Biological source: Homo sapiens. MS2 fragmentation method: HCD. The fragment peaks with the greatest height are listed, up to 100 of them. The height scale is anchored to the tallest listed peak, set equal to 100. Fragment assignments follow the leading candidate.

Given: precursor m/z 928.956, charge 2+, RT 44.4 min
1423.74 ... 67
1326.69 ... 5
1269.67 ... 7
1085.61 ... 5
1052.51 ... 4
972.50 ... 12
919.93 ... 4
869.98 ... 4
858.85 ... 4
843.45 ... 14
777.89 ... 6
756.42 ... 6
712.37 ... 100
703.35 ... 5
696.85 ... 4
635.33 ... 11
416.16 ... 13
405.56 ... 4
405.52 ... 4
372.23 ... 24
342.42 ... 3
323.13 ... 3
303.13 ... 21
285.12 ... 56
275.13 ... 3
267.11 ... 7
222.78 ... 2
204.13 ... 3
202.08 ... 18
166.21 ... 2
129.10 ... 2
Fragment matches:
mz,ion
204.13,y2
372.23,y4
756.42,y8
843.45,y9
972.50,y10
1269.67,y13
635.33,y13²⁺
1326.69,y14
1423.74,y15
712.37,y15²⁺
777.89,y16²⁺
202.08,b2
303.13,b3
129.10,y1-H2O
285.12,b3-H2O
416.16,b4-H2O
275.13,a3
Call: NSTMPGPSLESPVSTPAGK (0.99)
Theoretical neutral mass: 1855.8986 Da
Matched intensity: 87%
Cleavages seen: 10 of 18
Stretches of unproven order: N1-S2, P7-L9, P12-T15, P16-A17, G18-K19